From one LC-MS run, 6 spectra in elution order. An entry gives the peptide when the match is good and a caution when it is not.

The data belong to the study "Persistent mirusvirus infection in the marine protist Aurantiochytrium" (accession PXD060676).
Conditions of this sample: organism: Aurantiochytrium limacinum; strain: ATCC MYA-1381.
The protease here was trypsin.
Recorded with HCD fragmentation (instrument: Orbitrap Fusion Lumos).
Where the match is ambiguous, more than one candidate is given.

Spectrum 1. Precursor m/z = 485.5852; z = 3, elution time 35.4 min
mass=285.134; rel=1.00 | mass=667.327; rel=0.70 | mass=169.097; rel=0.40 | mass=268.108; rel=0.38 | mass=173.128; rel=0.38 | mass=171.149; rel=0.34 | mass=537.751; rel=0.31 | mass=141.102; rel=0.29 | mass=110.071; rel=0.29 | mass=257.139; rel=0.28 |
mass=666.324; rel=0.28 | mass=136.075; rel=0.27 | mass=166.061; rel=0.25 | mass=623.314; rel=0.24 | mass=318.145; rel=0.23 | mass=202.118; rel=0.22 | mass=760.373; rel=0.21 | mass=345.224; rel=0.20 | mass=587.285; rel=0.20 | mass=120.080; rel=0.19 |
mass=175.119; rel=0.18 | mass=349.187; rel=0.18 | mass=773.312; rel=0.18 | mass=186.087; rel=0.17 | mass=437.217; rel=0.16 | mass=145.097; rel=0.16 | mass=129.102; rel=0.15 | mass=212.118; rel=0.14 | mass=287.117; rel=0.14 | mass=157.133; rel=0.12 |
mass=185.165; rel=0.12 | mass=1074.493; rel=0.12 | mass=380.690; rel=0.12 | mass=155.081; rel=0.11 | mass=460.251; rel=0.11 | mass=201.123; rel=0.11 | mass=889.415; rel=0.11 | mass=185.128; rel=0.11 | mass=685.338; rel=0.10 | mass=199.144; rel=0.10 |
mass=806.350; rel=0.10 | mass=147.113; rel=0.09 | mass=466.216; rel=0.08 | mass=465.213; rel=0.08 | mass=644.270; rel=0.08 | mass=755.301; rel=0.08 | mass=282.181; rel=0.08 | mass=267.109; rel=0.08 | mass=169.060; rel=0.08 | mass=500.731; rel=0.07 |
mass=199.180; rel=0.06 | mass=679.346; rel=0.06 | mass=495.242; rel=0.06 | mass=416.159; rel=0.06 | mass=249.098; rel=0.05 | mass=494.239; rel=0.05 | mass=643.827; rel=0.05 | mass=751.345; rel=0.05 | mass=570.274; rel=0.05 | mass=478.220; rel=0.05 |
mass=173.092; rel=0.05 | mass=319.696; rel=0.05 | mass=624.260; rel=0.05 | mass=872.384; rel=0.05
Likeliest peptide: PAIVGQEHYDVAR, probability 0.99
Mass error: +1.6 ppm
Fragment ions: {"b2+": 169.10, "y9++": 537.75, "a2+": 141.10, "H immonium": 110.07, "Y immonium": 136.08, "y5+": 623.31, "y6+": 760.37, "y3+": 345.22, "y10++": 587.29, "y1+": 175.12, "y9+": 1074.49, "y6++": 380.69, "y4+": 460.25, "y7+": 889.42, "b3+": 282.18, "y8-NH3++": 500.73, "y12++": 679.35, "internal-HYD": 416.16, "y11++": 643.83, "y7-NH3+": 872.38}

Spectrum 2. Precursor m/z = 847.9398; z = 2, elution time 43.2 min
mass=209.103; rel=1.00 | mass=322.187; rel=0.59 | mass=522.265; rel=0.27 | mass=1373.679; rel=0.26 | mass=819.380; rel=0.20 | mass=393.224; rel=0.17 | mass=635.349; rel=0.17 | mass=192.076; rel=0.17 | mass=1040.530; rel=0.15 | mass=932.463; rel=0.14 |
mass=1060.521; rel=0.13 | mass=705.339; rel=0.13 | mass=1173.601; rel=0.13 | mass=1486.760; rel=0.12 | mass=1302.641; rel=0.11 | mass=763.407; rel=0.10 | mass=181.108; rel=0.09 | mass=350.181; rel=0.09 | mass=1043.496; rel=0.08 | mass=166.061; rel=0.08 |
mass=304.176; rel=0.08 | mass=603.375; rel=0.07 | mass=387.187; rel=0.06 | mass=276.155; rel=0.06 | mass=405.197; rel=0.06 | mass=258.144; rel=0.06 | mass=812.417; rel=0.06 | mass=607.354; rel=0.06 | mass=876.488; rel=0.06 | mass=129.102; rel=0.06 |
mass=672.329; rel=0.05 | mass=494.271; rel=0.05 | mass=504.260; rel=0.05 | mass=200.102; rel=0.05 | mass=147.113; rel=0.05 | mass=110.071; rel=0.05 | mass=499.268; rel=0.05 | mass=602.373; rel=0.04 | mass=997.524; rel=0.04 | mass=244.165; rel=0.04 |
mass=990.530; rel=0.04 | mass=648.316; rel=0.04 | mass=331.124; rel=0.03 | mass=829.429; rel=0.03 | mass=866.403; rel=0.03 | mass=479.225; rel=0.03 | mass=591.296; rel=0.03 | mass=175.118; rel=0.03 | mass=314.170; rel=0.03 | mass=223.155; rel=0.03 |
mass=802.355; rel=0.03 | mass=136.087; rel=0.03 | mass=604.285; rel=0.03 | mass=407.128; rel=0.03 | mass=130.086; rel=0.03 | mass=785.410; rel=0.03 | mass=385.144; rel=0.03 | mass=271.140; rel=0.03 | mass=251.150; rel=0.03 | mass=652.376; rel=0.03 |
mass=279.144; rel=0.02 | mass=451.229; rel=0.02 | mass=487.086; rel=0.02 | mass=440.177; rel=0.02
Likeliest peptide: unassigned

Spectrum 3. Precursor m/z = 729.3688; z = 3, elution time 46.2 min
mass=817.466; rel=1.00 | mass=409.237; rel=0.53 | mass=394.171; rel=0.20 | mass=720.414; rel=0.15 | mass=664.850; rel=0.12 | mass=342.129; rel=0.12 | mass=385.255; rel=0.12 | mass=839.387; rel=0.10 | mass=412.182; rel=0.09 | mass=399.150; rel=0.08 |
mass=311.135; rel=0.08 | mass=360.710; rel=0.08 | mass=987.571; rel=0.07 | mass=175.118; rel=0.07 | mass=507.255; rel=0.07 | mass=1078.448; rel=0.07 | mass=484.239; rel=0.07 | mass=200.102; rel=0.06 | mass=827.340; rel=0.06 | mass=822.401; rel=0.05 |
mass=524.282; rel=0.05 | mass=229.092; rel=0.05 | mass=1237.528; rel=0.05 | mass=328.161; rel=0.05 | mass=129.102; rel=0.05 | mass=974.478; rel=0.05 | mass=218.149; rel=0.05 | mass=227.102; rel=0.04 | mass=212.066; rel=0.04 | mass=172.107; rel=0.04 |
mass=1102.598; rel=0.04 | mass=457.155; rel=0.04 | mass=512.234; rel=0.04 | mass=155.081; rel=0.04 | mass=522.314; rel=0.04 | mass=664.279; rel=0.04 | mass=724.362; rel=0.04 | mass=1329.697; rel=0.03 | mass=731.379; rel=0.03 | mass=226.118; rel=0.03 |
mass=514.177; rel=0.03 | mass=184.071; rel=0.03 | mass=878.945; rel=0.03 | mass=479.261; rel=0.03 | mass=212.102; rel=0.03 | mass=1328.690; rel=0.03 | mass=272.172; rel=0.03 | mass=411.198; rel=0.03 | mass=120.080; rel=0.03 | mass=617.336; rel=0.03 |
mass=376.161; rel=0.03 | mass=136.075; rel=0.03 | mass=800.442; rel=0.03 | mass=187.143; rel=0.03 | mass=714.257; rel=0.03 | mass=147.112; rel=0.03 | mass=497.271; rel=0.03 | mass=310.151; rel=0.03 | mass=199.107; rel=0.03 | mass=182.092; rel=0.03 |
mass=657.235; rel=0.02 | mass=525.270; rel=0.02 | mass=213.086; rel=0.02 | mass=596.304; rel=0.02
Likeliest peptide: QAQTIAEDPEDGLPPTHPIR picked at isotope +1, probability 0.99
Fragment ions: {"y7+": 817.47, "y7++": 409.24, "y6+": 720.41, "y12++": 664.85, "internal-EDP": 342.13, "y3+": 385.26, "b8-H2O+": 839.39, "b4-NH3+": 412.18, "internal-PEDG": 399.15, "b3-NH3+": 311.14, "y6++": 360.71, "y9+": 987.57, "y1+": 175.12, "b2+": 200.10, "y15++": 822.40, "b5-H2O+": 524.28, "b12-H2O+": 1237.53, "b3+": 328.16, "internal-PE": 227.10, "a2+": 172.11, "y10+": 1102.60, "internal-DPED": 457.16, "internal-PEDGL": 512.23, "y4+": 522.31, "b7-H2O+": 724.36, "y12+ isotope": 1329.70, "y16++": 878.95, "y12+": 1328.69, "b4-H2O+": 411.20, "y7-NH3+": 800.44, "b3-H2O+": 310.15, "internal-PT": 199.11, "b2-H2O+": 182.09, "b5-NH3+": 525.27, "internal-DP": 213.09, "b6-NH3+": 596.30}

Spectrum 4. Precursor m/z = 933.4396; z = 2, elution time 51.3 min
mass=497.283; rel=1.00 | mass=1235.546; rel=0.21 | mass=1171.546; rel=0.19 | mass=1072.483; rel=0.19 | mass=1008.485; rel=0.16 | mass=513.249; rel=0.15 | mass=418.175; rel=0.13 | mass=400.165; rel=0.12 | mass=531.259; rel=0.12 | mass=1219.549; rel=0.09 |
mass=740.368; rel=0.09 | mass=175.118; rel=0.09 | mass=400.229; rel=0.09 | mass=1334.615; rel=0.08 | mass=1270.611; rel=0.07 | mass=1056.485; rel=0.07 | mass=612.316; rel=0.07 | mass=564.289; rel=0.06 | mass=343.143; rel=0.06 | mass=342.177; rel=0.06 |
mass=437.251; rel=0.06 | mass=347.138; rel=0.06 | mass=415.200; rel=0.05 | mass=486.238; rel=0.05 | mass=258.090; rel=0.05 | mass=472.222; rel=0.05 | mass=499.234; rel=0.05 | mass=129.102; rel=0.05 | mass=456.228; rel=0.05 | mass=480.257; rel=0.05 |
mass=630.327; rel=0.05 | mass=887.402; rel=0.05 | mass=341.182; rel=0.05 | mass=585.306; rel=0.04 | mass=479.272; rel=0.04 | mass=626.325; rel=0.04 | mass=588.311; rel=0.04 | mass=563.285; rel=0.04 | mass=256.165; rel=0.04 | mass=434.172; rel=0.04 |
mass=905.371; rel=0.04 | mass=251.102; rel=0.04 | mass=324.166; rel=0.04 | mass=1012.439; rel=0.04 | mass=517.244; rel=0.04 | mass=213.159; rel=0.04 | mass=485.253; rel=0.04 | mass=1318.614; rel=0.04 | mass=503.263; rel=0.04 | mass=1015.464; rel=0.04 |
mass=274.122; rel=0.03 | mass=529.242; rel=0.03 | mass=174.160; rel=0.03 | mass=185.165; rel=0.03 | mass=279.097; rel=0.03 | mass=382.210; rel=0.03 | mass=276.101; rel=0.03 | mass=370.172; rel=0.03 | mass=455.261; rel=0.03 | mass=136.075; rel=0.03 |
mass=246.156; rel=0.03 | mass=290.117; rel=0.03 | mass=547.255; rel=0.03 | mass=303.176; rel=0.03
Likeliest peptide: GSMAALVYGQM[Oxidation]NEPPGAR picked at isotope +1, probability 0.99
Fragment ions: {"y5+": 497.28, "y11+": 1235.55, "y11-CH4SO+": 1171.55, "y10+": 1072.48, "y10-CH4SO+": 1008.49, "b6-H2O+": 513.25, "b5+": 418.18, "b5-H2O+": 400.17, "b6+": 531.26, "y7+": 740.37, "y1+": 175.12, "y4+": 400.23, "y12+": 1334.62, "y12-CH4SO+": 1270.61, "b7-H2O+": 612.32, "b4+": 347.14, "b3-H2O+": 258.09, "y9-H2O++": 499.23, "y5-NH3+": 480.26, "b7+": 630.33, "y8+": 887.40, "y6+": 626.33, "internal-AAL": 256.17, "internal-LV": 213.16, "a6+": 503.26, "y9+": 1015.46, "internal-MAA": 274.12, "internal-LV-CO": 185.17, "b3+": 276.10, "Y immonium": 136.08, "y2+": 246.16, "internal-SMA": 290.12, "y3+": 303.18}

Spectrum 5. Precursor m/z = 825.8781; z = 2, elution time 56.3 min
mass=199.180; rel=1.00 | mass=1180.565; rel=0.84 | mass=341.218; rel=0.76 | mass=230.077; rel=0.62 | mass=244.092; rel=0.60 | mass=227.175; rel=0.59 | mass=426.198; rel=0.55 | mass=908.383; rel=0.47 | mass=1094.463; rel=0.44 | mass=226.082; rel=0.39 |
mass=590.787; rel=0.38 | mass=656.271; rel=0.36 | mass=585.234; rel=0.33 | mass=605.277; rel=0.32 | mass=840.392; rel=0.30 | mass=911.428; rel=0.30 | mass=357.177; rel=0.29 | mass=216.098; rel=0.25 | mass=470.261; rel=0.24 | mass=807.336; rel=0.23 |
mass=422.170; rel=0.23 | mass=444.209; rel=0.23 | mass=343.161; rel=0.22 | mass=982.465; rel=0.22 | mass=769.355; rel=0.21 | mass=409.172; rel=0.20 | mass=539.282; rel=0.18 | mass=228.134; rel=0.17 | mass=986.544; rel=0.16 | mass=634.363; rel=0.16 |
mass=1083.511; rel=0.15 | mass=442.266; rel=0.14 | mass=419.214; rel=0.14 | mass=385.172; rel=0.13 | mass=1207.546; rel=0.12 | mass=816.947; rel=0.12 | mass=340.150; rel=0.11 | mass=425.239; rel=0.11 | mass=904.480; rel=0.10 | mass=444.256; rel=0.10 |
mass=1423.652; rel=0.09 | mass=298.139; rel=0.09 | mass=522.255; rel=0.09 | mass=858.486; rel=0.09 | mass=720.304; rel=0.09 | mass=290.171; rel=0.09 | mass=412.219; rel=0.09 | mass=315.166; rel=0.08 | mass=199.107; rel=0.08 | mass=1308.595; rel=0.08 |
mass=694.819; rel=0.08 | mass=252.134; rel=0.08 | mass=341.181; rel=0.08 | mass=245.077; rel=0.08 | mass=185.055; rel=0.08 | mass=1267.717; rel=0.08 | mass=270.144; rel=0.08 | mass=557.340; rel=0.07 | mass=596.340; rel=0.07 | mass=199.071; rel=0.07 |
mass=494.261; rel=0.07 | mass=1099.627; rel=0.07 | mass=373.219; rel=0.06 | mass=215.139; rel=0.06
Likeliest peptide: DNLTLWTSDGEEKE[Methyl], probability 0.50; DNLTLWTSDGEEK[Methyl]E, probability 0.35
The peaks do not settle the modification site.
Fragment ions for the leading candidate: {"b2+": 230.08, "b4-H2O+": 426.20, "y8+": 908.38, "y9+": 1094.46, "y5+": 605.28, "y7+": 807.34, "b4+": 444.21, "b3+": 343.16, "b5-H2O+": 539.28, "internal-NLTL": 442.27, "y3+": 419.21, "y10+": 1207.55, "y6+": 720.30, "y2+": 290.17, "a3+": 315.17, "y11+": 1308.60}

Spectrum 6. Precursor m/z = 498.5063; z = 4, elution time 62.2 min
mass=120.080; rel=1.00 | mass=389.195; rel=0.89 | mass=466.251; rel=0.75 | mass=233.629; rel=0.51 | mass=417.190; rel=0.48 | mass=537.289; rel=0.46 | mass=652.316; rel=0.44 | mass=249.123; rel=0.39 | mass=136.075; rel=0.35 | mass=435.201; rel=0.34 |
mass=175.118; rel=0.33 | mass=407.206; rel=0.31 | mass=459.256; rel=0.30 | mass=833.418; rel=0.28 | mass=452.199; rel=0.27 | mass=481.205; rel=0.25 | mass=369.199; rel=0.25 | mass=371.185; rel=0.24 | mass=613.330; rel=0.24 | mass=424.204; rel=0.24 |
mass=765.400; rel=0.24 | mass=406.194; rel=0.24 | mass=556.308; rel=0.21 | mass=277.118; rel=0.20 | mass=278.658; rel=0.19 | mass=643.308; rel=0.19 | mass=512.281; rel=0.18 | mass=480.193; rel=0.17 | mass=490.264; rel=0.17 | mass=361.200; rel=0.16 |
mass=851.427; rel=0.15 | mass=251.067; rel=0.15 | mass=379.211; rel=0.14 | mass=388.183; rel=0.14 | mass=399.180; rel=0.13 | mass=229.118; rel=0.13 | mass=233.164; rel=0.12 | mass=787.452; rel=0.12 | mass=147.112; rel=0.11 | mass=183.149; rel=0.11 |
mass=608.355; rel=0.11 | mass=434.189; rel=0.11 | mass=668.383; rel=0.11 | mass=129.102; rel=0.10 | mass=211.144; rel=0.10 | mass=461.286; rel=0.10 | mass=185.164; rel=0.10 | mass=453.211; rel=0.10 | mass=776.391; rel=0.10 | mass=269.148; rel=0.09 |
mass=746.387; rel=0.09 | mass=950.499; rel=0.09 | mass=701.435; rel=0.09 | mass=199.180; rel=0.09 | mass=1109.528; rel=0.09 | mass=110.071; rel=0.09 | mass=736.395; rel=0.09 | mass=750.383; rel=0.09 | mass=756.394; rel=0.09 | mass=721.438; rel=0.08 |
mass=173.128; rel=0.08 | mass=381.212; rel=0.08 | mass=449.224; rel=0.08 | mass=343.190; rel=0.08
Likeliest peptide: no confident match